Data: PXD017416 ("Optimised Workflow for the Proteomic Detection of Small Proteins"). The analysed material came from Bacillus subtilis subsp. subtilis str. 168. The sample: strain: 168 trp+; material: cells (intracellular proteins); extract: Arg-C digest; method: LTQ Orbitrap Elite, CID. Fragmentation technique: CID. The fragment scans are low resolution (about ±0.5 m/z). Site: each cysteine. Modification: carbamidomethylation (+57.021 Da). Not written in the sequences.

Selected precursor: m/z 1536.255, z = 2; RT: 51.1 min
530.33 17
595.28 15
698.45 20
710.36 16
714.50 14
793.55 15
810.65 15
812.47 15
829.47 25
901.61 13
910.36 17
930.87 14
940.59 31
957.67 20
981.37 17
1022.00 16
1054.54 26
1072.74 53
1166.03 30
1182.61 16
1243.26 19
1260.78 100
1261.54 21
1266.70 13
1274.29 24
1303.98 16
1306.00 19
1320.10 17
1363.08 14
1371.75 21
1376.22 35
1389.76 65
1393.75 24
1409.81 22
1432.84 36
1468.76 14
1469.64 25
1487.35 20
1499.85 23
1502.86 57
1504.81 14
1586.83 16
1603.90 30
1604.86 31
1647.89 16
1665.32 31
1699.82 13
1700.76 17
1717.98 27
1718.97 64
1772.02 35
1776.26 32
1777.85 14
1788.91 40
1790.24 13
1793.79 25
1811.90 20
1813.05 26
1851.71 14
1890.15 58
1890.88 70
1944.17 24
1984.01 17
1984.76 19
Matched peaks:
y4	530.33
y6	714.50
y7	829.47
y8	957.67
y9	1072.74
y11	1260.78
y12	1389.76
y13	1502.86
y14	1603.90
y15	1717.98
y16	1788.91
y17	1890.15
b6	698.45
b9	1054.54
b10	1182.61
b13	1468.76
b16	1811.90
y7-NH3	812.47
y8-NH3	940.59
y12-H2O	1371.75
y14-NH3	1586.83
b11-NH3	1266.70
y14 13C	1604.86
b16 13C	1813.05
First choice: LQDVNQQLDQTANTLESTDQDIANQIR - 0.99
PTMs: none; Elemental formula: C125H207N39O51; Bonds covered: 14 of 26; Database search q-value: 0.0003; Organism: Bacillus subtilis; Termini: one end was not made by the enzyme; Order taken from the database: L1-Q6, Q7-D9, S17-T18, I22-A23, N24-R27